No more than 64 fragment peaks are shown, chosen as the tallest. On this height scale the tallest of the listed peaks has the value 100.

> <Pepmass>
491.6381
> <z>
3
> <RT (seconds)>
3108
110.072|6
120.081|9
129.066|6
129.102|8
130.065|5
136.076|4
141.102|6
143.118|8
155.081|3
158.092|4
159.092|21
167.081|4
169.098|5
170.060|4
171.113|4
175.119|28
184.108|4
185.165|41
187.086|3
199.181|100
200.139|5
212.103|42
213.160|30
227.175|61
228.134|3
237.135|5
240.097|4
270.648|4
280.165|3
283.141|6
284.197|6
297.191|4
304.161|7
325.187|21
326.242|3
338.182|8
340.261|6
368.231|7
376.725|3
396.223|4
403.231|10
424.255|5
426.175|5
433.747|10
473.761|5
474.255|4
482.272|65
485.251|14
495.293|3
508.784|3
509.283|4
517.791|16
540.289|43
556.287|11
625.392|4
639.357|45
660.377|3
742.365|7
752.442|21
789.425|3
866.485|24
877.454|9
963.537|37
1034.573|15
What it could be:
1. LLLVAPNIVHVER 0.99
PTMs: none; Calculated monoisotopic mass: 1471.8875 Da; Error: +3.4 ppm; Explained intensity: 82%; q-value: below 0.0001; Measured neutral mass: 1471.892 Da; Stretches of unproven order: none
Peak assignments: 110.07: H immonium, 141.10: int AP-CO, 143.12: int VA-CO, 158.09: y1-NH3, 169.10: int AP, 171.11: int VA, 175.12: y1, 184.11: int PN-CO, 185.17: int LV-CO, 199.18: a2, 200.14: int NI-CO, 212.10: int PN, 213.16: int LV, 227.18: b2, 228.13: int NI, 237.14: int VH, 270.65: y4++, 283.14: int APN, 284.20: int LVA, 304.16: y2, 325.19: int PNI, 326.24: int LLV, 340.26: b3, 376.73: y6++, 396.22: int APNI, 403.23: y3, 424.26: int PNIV, 433.75: y7++, 473.76: y8-NH3++, 482.27: y8++, 508.78: y9-H2O++, 509.28: y9-NH3++, 517.79: y9++, 540.29: y4, 639.36: y5, 752.44: y6, 866.49: y7, 963.54: y8, 1034.57: y9

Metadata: organism=Streptomyces peucetius subsp. caesius. The digest was prepared with trypsin. The instrument was Q Exactive HF, and the fragmentation method was HCD.